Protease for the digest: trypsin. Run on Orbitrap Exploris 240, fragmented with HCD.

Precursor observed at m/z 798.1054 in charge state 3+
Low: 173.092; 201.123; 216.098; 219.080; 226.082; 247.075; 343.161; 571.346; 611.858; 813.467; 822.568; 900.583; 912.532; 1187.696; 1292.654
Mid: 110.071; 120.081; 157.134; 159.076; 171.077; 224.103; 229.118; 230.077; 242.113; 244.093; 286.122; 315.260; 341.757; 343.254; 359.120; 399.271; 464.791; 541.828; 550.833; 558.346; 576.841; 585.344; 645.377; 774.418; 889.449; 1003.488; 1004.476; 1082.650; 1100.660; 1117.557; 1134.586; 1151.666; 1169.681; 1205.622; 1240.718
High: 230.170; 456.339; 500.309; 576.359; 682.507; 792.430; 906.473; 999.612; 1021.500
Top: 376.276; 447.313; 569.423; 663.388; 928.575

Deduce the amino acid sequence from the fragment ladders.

The precursor ion at m/z 798.1054 carries charge 3+, so its neutral mass is 2391.294 Da.

y ions: C-terminus first, starting mass water plus a proton (19.018):
y1 376.276: +357.258 = K(+229.16)
y2 447.313: +71.037 = A
y3 576.359: +129.046 = E
y4 663.388: +87.029 = S
y5 792.430: +129.042 = E
y6 906.473: +114.043 = N
y7 1021.500: +115.027 = D
y8 1134.586: +113.086 = L/I
y9 1205.622: +71.036 = A
y10 1292.654: +87.032 = S
Taking the last y ion from MH+ leaves 1099.65 = a gap, left open

The b series is read from the N-terminus and starts from a proton (1.007):
b1 343.254: +342.247 = L/I with the terminal +229.16
b2 456.339: +113.085 = L/I
b3 569.423: +113.084 = L/I
b4 682.507: +113.084 = L/I
b6 928.575: +246.068 = tentatively D + M, order unknown
b7 999.612: +71.037 = A
b8 1100.660: +101.048 = T
b9 1187.696: +87.036 = S

What the steps support is [TMT6plex]-LLLL[246.068]ATSALDNESEAK[TMT6plex]; they leave the rest open. Leu and Ile weigh the same, so both are written L.

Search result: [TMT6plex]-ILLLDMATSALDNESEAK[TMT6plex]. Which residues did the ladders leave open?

- DM: calculated 246.067, observed 246.068
The whole peptide comes to 2391.297 Da, against 2391.294 measured.

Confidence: 99%
Explained peaks: int(SA) = 159.076, int(AT) = 173.092, int(LD-CO) = 201.123, int(NE-CO) = 216.098, int(DM-CO) = 219.080, int(NE-H2O) = 226.082, int(LD) = 229.118, int(DN) = 230.077, intact tag = 230.170, int(NE) = 244.093, int(DM) = 247.075, a1 = 315.260, int(LDN) = 343.161, b1 = 343.254, int(DNE) = 359.120, y1 = 376.276, y2 = 447.313, b2 = 456.339, y3-H2O = 558.346, b3 = 569.423, y3 = 576.359, y4-H2O = 645.377, y4 = 663.388, b4 = 682.507, y5-H2O = 774.418, y5 = 792.430, y6-NH3 = 889.449, a6 = 900.583, y6 = 906.473, b6 = 928.575, b7 = 999.612, y7-H2O = 1003.488, y7-NH3 = 1004.476, y7 = 1021.500, b8-H2O = 1082.650, b8 = 1100.660, y8-NH3 = 1117.557, y8 = 1134.586, b9-H2O = 1169.681, b9 = 1187.696, y9 = 1205.622, b10-H2O = 1240.718, y10 = 1292.654